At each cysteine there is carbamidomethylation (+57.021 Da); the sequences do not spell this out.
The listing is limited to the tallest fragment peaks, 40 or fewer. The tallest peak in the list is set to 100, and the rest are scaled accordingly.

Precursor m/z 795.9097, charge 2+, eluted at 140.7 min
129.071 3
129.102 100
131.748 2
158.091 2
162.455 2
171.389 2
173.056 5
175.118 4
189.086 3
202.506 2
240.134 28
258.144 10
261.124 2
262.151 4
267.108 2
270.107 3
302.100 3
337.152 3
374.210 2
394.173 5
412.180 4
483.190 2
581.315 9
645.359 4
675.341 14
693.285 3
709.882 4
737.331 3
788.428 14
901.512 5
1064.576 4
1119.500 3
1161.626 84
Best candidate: GDEKPYIIGLNESR
Confidence in the match: 99%
PTMs: none; Molecular formula: C69H111N19O24; Monoisotopic mass: 1589.8049 Da; Share of listed intensity explained: 60%; Cleavages seen: 9 of 13; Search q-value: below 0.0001; From protein: Enoyl-CoA delta isomerase 1, mitochondrial (TRIADDRAFT_31655, B3S9B8); Residues: 107-120
Labelled peaks: y10 = 1161.626, int EK-H2O = 240.134, y6 = 675.341, y7 = 788.428, int EK = 258.144, y10²⁺ = 581.315, b2 = 173.056, y8 = 901.512, y12²⁺ = 709.882, y9 = 1064.576, y11²⁺ = 645.359, y1 = 175.118, b4-H2O = 412.180, y2 = 262.151, b3 = 302.100, int PYI = 374.210, int PY = 261.124, y1-NH3 = 158.091

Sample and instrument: The sample under study is from Trichoplax sp. H2. For digestion, trypsin was used. The instrument in this experiment was Q Exactive; ions were fragmented by HCD.